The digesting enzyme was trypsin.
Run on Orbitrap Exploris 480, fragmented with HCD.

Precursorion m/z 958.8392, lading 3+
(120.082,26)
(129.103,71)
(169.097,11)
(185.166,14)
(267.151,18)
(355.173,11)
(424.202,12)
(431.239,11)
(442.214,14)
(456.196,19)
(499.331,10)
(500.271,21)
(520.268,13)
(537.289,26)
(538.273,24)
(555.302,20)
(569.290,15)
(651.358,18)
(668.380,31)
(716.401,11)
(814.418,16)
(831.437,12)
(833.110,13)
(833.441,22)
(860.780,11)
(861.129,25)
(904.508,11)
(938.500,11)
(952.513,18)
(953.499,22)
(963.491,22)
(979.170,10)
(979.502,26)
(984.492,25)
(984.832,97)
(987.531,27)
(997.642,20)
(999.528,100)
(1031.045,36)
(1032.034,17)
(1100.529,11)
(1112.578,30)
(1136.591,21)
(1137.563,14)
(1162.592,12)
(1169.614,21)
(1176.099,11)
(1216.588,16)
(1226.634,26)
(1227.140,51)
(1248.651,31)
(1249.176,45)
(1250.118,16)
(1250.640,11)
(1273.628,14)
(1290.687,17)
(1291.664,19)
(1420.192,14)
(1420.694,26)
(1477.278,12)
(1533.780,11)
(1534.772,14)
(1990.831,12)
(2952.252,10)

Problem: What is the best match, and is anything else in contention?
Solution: FFKDLYSAGALKLGSNYPGETALGAQR
Conf.: secure
Other contenders: nothing close

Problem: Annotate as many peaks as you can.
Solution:
120.082 imm. F
267.151 a2
431.239 y4
500.271 y10++
520.268 b4-H2O
538.273 b4
651.358 b5
716.401 y7
814.418 b6
831.437 y16++
938.500 b17++
987.531 y20++
999.528 y10
1031.045 y21++
1112.578 y22++
1162.592 y11
1226.634 y24++
1227.140 y24++ isotope
1290.687 y25++
1420.694 y14
1533.780 y15
1534.772 y15 isotope

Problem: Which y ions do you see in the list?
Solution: y4, y7, y10, y11, y14, y15, y16, y20, y21, y22, y24 and y25.

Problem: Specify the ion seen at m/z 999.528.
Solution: The annotation at m/z 999.528 is y10, which stands for the last 10 residues (PGETALGAQR), charge 1+.

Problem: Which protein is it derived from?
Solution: Bacterial extracellular solute-binding protein (DEACI_4041, A0A8S0W5J7), residues 251 to 277.

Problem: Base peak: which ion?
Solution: The ion y10 gives the peak at m/z 999.528; it corresponds to the last 10 residues (PGETALGAQR), charge 1+.